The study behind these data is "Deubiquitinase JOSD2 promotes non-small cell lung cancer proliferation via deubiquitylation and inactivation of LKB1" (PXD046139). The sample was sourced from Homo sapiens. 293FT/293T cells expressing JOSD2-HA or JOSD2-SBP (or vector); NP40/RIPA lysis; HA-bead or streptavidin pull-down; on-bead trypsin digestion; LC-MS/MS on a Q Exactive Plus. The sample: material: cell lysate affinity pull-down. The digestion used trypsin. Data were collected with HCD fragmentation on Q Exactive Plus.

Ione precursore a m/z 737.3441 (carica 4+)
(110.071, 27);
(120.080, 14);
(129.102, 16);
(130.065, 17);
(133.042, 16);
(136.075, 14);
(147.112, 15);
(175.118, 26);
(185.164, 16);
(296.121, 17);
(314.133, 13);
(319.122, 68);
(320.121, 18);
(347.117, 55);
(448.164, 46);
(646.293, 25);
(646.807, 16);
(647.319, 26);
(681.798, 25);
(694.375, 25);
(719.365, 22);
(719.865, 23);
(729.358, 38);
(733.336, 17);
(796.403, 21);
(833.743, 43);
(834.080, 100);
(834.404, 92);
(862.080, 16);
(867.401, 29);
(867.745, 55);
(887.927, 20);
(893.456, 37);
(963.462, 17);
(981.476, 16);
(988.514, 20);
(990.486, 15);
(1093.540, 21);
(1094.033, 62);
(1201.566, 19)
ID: C[Carbamidomethyl]WTPSEPESVHQAPDTQSISHFLHR
ID confidence: 90%
Lower-ranked matches: none in contention
Mods: carbamidomethylation on C1
Explained intensity: 45%
Species: Homo sapiens
Neutral mass: 2945.347 Da
Annotation:
* 834.080 = y22 3+ 13C
* 319.122 = a2
* 347.117 = b2
* 448.164 = b3
* 833.743 = y22 3+
* 729.358 = y19 3+
* 110.071 = Imm-H
* 175.118 = y1
* 719.865 = y12 2+ 13C
* 719.365 = y12 2+
* 1093.540 = y19 2+
* 1201.566 = y21 2+
* 133.042 = a1
* 120.080 = Imm-F
* 314.133 = internal PSE